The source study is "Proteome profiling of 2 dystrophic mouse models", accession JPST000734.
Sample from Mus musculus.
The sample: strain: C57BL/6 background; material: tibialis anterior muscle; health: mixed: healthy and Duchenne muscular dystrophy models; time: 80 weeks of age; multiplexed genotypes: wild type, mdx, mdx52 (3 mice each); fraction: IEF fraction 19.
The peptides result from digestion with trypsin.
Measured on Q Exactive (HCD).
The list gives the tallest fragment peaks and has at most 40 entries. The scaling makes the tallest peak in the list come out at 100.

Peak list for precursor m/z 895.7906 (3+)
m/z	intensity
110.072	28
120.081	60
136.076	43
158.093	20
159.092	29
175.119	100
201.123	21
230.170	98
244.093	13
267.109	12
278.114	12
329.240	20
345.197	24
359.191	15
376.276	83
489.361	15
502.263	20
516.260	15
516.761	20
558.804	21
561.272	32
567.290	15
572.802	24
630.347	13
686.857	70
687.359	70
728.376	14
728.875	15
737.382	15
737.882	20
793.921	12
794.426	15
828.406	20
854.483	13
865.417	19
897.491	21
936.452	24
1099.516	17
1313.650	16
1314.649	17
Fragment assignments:
ion	m/z
y1 +R	175.119
y8	865.417
y9 +A	936.452
y10 +Y	1099.516
y12 +TL	1313.650
b1 +(tmt)-D	345.197
b3 +TD	561.272
b4 2+ +R	359.191
b6 2+ +QW	516.260
b7 2+ +L	572.802
b9 2+ +ID	686.857
b10 2+ +T	737.382
b11 2+ +L	793.921
y1-NH3	158.093
b5-NH3	828.406
b10-H2O 2+	728.376
b10-NH3 2+	728.875
immonium F	120.081
immonium Y	136.076
immonium W	159.092
tag ion	230.170
b6 2+ M+1	516.761
b9 2+ M+1	687.359
b10 2+ M+1	737.882
b11 2+ M+1	794.426
y12 M+1	1314.649
Top hit: (tmt)-DTDRQWLIDTLYAFNSGAVDR
Confidence in the match: near certain
Calculated monoisotopic mass: 2684.3397 Da
Precursor mass error: +3.8 ppm
Intensity explained: 73%
Cleavages seen: 11 of 20
Protein match: 26S proteasome non-ATPase regulatory subunit 13 (Psmd13, Q9WVJ2)
Taxon: Mus musculus
Residues whose order the peaks leave open: T2-D3, Q5-W6, I8-D9, F14-D20